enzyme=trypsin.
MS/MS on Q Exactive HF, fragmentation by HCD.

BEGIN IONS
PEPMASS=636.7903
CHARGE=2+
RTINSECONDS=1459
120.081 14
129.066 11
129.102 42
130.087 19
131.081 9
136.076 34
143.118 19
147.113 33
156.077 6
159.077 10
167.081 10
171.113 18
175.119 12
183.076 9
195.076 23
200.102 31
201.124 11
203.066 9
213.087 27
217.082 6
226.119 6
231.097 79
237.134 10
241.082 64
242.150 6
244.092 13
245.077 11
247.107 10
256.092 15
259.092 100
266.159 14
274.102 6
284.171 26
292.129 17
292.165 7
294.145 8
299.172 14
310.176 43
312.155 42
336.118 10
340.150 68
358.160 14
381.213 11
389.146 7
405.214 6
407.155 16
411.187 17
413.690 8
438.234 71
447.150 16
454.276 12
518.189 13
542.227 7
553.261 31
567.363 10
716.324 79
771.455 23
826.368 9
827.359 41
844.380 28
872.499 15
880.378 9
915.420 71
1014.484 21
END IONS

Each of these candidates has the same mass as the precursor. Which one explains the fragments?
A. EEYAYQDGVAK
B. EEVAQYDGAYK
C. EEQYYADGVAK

B.

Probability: 99%
Fragment annotation: internal-GA = 129.07, y1-18 = 129.10, y1-17 = 130.09, imm. Y = 136.08, internal-VA-28 = 143.12, y1 = 147.11, internal-VA = 171.11, internal-AQ = 200.10, a2 = 231.10, b2-18 = 241.08, internal-DGA = 244.09, b2 = 259.09, internal-QY = 292.13, y2-18 = 292.17, internal-VAQ = 299.17, y2 = 310.18, internal-YDG = 336.12, b3-18 = 340.15, b3 = 358.16, y3 = 381.21, internal-QYD = 407.16, b4-18 = 411.19, y7-18^2 = 413.69, y4 = 438.23, y5 = 553.26, y6 = 716.32, y7-18 = 826.37, y7-17 = 827.36, y7 = 844.38, y8 = 915.42, y9 = 1014.48